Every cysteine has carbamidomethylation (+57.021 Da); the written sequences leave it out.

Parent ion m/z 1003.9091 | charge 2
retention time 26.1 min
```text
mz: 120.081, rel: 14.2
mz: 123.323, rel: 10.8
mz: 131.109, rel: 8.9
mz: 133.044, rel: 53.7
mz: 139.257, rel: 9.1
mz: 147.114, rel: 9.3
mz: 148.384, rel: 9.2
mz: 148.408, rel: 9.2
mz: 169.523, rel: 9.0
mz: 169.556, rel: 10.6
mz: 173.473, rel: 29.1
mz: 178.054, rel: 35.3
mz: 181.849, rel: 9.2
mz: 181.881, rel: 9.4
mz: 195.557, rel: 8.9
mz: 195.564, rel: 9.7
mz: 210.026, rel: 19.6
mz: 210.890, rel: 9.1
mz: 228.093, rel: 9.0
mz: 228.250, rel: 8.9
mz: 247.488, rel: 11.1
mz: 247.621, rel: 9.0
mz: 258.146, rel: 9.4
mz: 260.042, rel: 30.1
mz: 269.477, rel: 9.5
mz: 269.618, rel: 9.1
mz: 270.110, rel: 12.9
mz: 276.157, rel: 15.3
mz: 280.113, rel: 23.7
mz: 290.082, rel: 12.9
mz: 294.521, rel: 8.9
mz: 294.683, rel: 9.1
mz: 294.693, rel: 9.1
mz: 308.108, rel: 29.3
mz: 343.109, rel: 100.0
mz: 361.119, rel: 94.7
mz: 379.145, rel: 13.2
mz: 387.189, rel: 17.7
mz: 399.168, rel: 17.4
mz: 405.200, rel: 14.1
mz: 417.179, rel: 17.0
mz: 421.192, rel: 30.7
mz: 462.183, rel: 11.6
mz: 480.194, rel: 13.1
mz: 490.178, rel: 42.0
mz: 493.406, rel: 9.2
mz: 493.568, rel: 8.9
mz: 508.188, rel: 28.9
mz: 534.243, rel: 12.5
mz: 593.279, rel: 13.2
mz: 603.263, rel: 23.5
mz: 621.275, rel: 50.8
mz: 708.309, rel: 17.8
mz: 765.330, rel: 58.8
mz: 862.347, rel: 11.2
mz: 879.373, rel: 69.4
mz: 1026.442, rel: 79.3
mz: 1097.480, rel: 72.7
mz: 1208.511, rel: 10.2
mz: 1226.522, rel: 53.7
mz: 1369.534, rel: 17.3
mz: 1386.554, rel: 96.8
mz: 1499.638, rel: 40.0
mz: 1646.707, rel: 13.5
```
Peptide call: EACFLCEAFNGSSEEEK
How sure: 0.99
Alternative assignments: none
PTMs: only the fixed ones
Mass error: +0.1 ppm
Matched intensity: 75%
Taxon: Kuenenia stuttgartiensis
Neutral mass: 2005.804 Da
Order not shown by the fragments: E1-C3
Peak annotations:
```text
mz: 120.081, rel: 14.2, ann: imm F
mz: 123.323, rel: 10.8, ann: unknown
mz: 131.109, rel: 8.9, ann: unknown
mz: 133.044, rel: 53.7, ann: imm C(cam)
mz: 139.257, rel: 9.1, ann: unknown
mz: 147.114, rel: 9.3, ann: y1
mz: 148.384, rel: 9.2, ann: unknown
mz: 148.408, rel: 9.2, ann: unknown
mz: 169.523, rel: 9.0, ann: unknown
mz: 169.556, rel: 10.6, ann: unknown
mz: 173.473, rel: 29.1, ann: unknown
mz: 178.054, rel: 35.3, ann: unknown
mz: 181.849, rel: 9.2, ann: unknown
mz: 181.881, rel: 9.4, ann: unknown
mz: 195.557, rel: 8.9, ann: unknown
mz: 195.564, rel: 9.7, ann: unknown
mz: 210.026, rel: 19.6, ann: unknown
mz: 210.890, rel: 9.1, ann: unknown
mz: 228.093, rel: 9.0, ann: unknown
mz: 228.250, rel: 8.9, ann: unknown
mz: 247.488, rel: 11.1, ann: unknown
mz: 247.621, rel: 9.0, ann: unknown
mz: 258.146, rel: 9.4, ann: y2-H2O
mz: 260.042, rel: 30.1, ann: unknown
mz: 269.477, rel: 9.5, ann: unknown
mz: 269.618, rel: 9.1, ann: unknown
mz: 270.110, rel: 12.9, ann: unknown
mz: 276.157, rel: 15.3, ann: y2
mz: 280.113, rel: 23.7, ann: internal CF-CO
mz: 290.082, rel: 12.9, ann: internal CE
mz: 294.521, rel: 8.9, ann: unknown
mz: 294.683, rel: 9.1, ann: unknown
mz: 294.693, rel: 9.1, ann: unknown
mz: 308.108, rel: 29.3, ann: internal CF
mz: 343.109, rel: 100.0, ann: b3-H2O
mz: 361.119, rel: 94.7, ann: b3
mz: 379.145, rel: 13.2, ann: internal ACF
mz: 387.189, rel: 17.7, ann: y3-H2O
mz: 399.168, rel: 17.4, ann: unknown
mz: 405.200, rel: 14.1, ann: y3
mz: 417.179, rel: 17.0, ann: unknown
mz: 421.192, rel: 30.7, ann: internal CFL
mz: 462.183, rel: 11.6, ann: unknown
mz: 480.194, rel: 13.1, ann: a4
mz: 490.178, rel: 42.0, ann: b4-H2O
mz: 493.406, rel: 9.2, ann: unknown
mz: 493.568, rel: 8.9, ann: unknown
mz: 508.188, rel: 28.9, ann: b4
mz: 534.243, rel: 12.5, ann: y4
mz: 593.279, rel: 13.2, ann: a5
mz: 603.263, rel: 23.5, ann: b5-H2O
mz: 621.275, rel: 50.8, ann: b5
mz: 708.309, rel: 17.8, ann: y6
mz: 765.330, rel: 58.8, ann: y7
mz: 862.347, rel: 11.2, ann: y8-NH3
mz: 879.373, rel: 69.4, ann: y8
mz: 1026.442, rel: 79.3, ann: y9
mz: 1097.480, rel: 72.7, ann: y10
mz: 1208.511, rel: 10.2, ann: y11-H2O
mz: 1226.522, rel: 53.7, ann: y11
mz: 1369.534, rel: 17.3, ann: b12-NH3
mz: 1386.554, rel: 96.8, ann: b12
mz: 1499.638, rel: 40.0, ann: y13
mz: 1646.707, rel: 13.5, ann: y14
```

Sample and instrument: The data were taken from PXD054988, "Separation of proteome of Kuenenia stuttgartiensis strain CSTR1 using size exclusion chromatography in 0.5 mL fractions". organism=Candidatus Kuenenia stuttgartensis. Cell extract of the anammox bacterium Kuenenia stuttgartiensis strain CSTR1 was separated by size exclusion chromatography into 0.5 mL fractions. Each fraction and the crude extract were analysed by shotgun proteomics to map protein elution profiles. Conditions of this sample: run type: fraction series; strain: CSTR1; material: cell extract; extract: size exclusion fraction F18 (0.5 mL); fraction: F18. Peptides were generated by digestion with trypsin. The instrument in this experiment was Orbitrap Fusion; ions were fragmented by HCD.